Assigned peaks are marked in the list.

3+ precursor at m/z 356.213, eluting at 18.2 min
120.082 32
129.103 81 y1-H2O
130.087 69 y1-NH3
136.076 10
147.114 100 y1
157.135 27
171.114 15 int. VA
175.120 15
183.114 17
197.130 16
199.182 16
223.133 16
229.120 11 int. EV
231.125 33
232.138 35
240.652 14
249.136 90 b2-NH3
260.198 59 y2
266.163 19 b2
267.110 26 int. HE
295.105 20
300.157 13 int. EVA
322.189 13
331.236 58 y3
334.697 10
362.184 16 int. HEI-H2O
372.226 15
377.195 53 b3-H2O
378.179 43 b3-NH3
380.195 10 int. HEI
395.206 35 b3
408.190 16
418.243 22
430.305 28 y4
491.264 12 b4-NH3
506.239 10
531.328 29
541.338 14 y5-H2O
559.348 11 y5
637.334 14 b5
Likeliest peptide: KHEIEVALK
ID confidence: 0.99
Also possible: n/a
Modifications: none
Formula: C48H83N13O14
Intensity explained: 68%
Species: Kuenenia stuttgartiensis
Precursor neutral mass: 1065.617 Da

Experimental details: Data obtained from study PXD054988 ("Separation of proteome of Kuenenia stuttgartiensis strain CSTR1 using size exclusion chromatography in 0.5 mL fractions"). organism=Candidatus Kuenenia stuttgartensis. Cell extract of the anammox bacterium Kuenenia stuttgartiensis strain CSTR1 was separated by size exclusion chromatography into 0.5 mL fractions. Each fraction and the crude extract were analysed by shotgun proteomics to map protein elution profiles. Sample details: run type: fraction series; strain: CSTR1; material: cell extract; extract: size exclusion fraction F3 (0.5 mL); fraction: F3. Peptides were generated by digestion with trypsin. Run on Orbitrap Fusion, fragmented with HCD.